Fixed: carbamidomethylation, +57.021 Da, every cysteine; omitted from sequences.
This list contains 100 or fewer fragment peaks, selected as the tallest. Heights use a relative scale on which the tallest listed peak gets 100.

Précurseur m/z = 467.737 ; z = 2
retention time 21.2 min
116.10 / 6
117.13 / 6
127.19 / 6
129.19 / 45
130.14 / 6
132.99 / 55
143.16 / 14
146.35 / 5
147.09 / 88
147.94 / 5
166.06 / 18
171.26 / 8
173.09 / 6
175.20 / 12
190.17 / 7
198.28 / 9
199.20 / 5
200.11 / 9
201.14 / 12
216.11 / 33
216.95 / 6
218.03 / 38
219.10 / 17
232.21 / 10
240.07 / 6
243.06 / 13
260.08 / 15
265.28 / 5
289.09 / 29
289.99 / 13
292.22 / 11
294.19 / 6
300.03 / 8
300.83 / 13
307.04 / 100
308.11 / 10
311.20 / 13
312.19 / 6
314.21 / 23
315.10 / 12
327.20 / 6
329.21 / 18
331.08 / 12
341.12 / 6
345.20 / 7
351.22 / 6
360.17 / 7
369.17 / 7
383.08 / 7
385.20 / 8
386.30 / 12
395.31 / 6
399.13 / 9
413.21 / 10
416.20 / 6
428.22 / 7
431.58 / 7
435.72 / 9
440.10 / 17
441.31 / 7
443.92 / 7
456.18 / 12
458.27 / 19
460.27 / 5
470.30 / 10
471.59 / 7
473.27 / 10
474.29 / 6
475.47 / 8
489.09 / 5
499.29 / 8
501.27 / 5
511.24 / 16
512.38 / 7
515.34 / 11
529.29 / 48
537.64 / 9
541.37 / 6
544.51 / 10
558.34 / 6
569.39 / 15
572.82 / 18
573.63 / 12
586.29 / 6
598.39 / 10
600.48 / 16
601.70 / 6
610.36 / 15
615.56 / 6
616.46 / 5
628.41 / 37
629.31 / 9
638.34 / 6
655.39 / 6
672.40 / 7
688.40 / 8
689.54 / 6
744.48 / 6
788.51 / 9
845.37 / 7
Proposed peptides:
#1 SKIEAVCGA - near certain, 99%
Formula: C38H67N11O14S | Cleavages seen: 7 of 8 | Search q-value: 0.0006 | Neutral mass: 933.459 Da | Order taken from the database: S1-K2
Assignments: 307.04 (y_3); 147.09 (y_2); 529.29 (b_5); 129.19 (y_2-H2O); 628.41 (b_6); 216.11 (b_2); 289.09 (y_3-H2O); 458.27 (b_4); 329.21 (b_3); 511.24 (b_5-H2O); 610.36 (b_6-H2O); 311.20 (b_3-H2O); 788.51 (b_7); 629.31 (b_6 M+1); 845.37 (b_8); 501.27 (a_5)

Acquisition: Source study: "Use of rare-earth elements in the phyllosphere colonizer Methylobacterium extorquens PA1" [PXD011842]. The biological source of the sample is Methylorubrum extorquens PA1. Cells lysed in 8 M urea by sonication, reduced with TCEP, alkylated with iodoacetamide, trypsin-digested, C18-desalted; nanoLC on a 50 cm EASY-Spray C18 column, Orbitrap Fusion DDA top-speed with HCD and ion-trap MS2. Recorded for this sample: strain: PA1; material: bacterial cells. Protein digestion was performed with trypsin. For these measurements the instrument was Orbitrap Fusion and fragmentation was done by HCD. Fragments were measured at unit resolution, so match them within 0.5 m/z.